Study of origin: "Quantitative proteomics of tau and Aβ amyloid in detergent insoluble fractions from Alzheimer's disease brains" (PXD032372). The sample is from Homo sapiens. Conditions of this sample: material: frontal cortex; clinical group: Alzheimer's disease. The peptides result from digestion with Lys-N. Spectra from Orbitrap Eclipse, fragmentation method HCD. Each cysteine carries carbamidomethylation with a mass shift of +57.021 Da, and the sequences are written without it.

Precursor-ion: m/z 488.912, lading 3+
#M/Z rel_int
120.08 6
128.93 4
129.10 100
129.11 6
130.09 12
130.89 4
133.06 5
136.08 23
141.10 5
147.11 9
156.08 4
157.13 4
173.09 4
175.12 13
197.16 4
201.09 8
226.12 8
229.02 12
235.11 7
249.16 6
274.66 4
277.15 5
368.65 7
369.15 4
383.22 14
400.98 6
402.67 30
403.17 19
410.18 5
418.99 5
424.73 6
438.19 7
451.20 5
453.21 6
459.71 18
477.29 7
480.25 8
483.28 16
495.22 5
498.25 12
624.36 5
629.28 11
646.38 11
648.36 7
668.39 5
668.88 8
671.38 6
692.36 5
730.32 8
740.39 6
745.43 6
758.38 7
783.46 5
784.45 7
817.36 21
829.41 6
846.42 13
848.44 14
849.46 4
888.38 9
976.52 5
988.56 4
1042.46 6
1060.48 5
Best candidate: KYLATASTMDHAR (99%)
PTMs: none | Chemical formula: C62H101N19O20S | Calculated monoisotopic mass: 1463.7191 Da | Bond coverage: 8 of 12 | Source protein: Myelin basic protein (MBP, P02686) | Neutral mass: 1463.714 Da | Specificity: one end was not made by the enzyme
Fragment matches: 129.11 -> imm R | 136.08 -> imm Y | 175.12 -> y1 | 383.22 -> y3 | 495.22 -> y9^2+ | 498.25 -> y4 | 629.28 -> y5 | 648.36 -> b6 | 730.32 -> y6 | 817.36 -> y7 | 1060.48 -> y10